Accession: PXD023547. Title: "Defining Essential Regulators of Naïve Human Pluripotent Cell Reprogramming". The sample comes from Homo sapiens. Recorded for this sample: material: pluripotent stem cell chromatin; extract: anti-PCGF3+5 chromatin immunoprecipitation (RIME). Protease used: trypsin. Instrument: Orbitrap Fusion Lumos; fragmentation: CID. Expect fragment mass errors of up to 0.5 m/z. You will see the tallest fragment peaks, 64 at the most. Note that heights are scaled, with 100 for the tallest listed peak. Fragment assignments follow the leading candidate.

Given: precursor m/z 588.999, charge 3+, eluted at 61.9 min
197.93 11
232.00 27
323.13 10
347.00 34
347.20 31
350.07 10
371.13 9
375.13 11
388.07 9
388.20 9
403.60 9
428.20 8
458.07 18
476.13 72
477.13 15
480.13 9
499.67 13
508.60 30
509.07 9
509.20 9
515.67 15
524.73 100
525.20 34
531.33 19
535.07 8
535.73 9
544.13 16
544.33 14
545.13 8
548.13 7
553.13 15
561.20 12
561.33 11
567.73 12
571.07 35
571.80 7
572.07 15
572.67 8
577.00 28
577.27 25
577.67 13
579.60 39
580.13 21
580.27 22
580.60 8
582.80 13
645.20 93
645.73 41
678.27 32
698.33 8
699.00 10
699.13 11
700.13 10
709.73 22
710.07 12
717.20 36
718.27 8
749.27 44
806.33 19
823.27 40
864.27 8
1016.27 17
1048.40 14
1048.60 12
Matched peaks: 232.00 [y2 +GR]; 347.00 [y3 +D]; 476.13 [y4 +E]; 717.20 [y6 +QL]; 480.13 [y7++ +K(+114.03)]; 1016.27 [y8 +G]; 508.60 [y8++]; 544.13 [y9++ +A]; 531.33 [b2 +(+304.21)-LI]; 678.27 [b3 +F]; 749.27 [b4 +A]; 806.33 [b5 +G]; 1048.40 [b6 +K(+114.03)]; 524.73 [b6++]; 645.20 [b8++ +QL]; 709.73 [b9++ +E]; 458.07 [y4-H2O]; 477.13 [y4 M+1]; 718.27 [y6 M+1]
First choice: (+304.21)-LIFAGK(+114.03)QLEDGR
Probability: 0.90
Close rivals: n/a
Modified residues: a TMTpro tag on the N-terminus and glutarylation on K6
Elemental formula: C73[13C]7H130N18[15N]2O24
Calculated monoisotopic mass: 1763.9742 Da
Intensity explained: 48%
Bonds covered: 8 of 11
Measured neutral mass: 1763.975 Da